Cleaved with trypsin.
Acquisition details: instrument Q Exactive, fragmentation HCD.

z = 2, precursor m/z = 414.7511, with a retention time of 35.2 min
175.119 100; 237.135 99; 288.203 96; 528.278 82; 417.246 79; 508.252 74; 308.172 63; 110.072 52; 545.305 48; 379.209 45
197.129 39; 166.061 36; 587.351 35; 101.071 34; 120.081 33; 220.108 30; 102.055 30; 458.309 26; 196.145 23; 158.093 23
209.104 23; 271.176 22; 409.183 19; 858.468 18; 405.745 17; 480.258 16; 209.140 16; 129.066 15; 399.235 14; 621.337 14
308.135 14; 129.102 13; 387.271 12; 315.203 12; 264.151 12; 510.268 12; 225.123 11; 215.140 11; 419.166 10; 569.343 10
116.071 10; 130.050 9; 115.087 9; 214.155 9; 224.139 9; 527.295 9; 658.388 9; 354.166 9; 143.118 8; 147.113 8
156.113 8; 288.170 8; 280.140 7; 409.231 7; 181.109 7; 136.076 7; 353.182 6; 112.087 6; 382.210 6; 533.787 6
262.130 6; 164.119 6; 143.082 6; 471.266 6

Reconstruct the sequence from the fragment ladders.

The precursor has m/z 414.7511 and charge 2+, which gives a neutral mass of 827.488 Da.

y ladder, read from the C-terminal end, beginning with water plus a proton (19.018):
y1 175.119: +156.101 = R
y2 288.203: +113.084 = L/I
y3 387.271: +99.068 = V
y4 458.309: +71.038 = A
y5 587.351: +129.042 = E
Interval from the last y ion to the full peptide (MH+): 241.14 = a gap consistent with L/I + Q

Putting the steps together: (241.14 Da)EAVLR. This is not a full sequence. Leu and Ile weigh the same, so both are written L.

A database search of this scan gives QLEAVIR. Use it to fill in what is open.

241.14: QL, 241.143 by calculation
Calculated mass 827.487 Da; observed 827.488 Da.

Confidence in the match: 99%
Labelled peaks: 175.119 y1, 288.203 y2, 387.271 y3, 458.309 y4, 587.351 y5, 158.093 y1-NH3, 271.176 y2-NH3, 569.343 y5-H2O, 224.139 b2-H2O, 225.123 b2-NH3, 353.182 b3-H2O, 354.166 b3-NH3, 101.071 a1, 214.155 a2, 405.745 prec-H2O++, 102.055 imm(E), 112.087 imm(R-NH3)